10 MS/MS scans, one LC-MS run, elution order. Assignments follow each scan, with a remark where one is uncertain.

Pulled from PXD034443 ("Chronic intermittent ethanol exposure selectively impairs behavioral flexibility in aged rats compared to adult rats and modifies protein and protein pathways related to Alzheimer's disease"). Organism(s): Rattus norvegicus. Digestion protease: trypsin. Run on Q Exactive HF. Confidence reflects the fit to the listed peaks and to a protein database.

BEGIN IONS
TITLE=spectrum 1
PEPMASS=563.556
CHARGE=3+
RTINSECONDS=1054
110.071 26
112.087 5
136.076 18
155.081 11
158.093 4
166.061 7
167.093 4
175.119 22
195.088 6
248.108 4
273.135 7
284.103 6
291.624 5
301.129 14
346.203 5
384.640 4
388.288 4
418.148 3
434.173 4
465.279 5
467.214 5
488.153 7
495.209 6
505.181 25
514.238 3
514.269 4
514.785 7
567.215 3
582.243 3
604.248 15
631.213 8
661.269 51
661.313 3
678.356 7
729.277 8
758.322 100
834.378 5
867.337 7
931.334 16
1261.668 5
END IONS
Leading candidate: none found

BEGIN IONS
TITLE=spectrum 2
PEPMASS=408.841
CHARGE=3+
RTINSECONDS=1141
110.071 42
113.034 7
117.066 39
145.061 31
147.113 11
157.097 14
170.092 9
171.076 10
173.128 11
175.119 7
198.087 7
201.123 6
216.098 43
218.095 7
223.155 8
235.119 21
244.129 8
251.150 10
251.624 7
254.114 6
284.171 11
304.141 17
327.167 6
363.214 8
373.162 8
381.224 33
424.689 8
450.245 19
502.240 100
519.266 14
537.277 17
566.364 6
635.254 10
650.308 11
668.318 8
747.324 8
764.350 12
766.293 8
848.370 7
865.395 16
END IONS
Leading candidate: not identified

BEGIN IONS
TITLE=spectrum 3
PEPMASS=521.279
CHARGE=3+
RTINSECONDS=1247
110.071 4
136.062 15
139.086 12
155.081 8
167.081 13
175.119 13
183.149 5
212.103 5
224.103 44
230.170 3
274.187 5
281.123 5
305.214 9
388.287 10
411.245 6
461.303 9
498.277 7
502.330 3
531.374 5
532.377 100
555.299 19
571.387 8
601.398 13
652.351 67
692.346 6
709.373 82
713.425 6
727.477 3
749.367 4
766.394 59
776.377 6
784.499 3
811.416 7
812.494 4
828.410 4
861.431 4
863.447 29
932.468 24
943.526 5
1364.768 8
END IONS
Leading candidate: unassigned

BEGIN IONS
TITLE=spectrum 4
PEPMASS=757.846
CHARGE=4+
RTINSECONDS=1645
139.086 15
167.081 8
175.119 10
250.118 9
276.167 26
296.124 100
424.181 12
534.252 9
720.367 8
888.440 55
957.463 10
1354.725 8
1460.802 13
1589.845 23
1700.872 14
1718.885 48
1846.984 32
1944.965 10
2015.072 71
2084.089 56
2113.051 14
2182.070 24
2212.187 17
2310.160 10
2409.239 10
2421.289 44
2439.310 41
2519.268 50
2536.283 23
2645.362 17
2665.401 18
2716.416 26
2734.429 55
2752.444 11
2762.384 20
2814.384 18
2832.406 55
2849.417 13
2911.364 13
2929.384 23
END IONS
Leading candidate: none found

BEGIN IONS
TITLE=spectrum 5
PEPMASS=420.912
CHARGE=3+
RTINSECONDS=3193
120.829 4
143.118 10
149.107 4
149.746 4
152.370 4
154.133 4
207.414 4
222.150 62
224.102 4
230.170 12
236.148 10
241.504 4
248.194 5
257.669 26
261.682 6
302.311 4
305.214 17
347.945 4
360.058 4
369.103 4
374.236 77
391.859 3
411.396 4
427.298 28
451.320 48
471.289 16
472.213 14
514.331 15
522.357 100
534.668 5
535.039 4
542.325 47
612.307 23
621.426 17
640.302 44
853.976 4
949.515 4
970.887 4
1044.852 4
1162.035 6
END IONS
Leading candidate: no reliable match

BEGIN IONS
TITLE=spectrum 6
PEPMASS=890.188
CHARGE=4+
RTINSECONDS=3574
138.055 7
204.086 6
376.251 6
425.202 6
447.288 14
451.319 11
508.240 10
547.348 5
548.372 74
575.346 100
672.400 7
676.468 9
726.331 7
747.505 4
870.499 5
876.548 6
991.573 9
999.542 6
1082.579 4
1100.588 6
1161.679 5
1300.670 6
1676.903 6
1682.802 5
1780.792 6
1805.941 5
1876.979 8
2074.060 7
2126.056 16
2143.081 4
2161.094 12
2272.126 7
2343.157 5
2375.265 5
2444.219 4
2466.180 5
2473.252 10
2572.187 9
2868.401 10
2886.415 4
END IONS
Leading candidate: no reliable match

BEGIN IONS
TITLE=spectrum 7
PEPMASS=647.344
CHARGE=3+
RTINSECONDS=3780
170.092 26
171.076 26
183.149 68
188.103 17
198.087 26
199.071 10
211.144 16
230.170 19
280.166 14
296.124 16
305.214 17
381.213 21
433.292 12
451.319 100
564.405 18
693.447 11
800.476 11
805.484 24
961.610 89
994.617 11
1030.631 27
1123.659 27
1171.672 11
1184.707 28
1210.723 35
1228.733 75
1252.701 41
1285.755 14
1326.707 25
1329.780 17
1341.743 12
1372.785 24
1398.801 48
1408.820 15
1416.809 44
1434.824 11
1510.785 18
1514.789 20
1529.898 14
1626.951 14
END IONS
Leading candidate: unassigned

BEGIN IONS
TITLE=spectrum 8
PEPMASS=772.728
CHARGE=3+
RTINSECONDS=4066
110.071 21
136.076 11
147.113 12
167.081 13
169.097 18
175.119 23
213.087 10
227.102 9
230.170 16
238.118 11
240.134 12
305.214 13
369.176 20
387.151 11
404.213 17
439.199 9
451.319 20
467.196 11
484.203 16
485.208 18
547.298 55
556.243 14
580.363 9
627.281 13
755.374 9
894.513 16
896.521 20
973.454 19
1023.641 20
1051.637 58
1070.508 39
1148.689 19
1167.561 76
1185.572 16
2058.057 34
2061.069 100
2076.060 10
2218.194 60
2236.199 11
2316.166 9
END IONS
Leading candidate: (tmtpro)-GK(tmtpro)QEPPPMES(ph)PFQR [fairly confident, 90%]
PTMs: a TMTpro tag on the N-terminus, a TMTpro tag on K2 and phosphorylation on S10; Backbone bonds with an ion: 4 of 13; Residues the ladder does not order: G1-E4, P6-S10, P11-Q13
Annotation:
175.119 → y1
547.298 → y4
1051.637 → b4
1148.689 → b5
973.454 → y8-H3PO4
1070.508 → y9-H3PO4
1167.561 → y10-H3PO4
1023.641 → a4
2316.166 → precursor
305.214 → intact tag

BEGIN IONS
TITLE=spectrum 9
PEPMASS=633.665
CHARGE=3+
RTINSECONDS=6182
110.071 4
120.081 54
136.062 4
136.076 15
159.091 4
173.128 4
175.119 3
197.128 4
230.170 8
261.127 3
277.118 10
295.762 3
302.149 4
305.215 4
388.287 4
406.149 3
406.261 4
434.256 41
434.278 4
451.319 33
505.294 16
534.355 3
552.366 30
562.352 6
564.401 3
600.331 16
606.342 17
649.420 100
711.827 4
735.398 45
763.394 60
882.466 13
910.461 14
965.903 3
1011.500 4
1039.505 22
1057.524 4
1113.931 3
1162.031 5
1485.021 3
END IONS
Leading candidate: no reliable match

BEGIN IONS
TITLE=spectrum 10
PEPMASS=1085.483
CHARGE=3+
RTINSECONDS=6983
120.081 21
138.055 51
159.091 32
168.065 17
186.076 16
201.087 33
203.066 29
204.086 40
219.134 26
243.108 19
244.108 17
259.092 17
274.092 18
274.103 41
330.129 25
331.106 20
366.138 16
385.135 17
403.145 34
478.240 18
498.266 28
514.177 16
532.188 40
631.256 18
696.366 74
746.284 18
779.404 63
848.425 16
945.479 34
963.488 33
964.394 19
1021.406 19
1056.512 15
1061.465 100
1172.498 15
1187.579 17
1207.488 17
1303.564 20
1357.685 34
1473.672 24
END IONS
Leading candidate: none found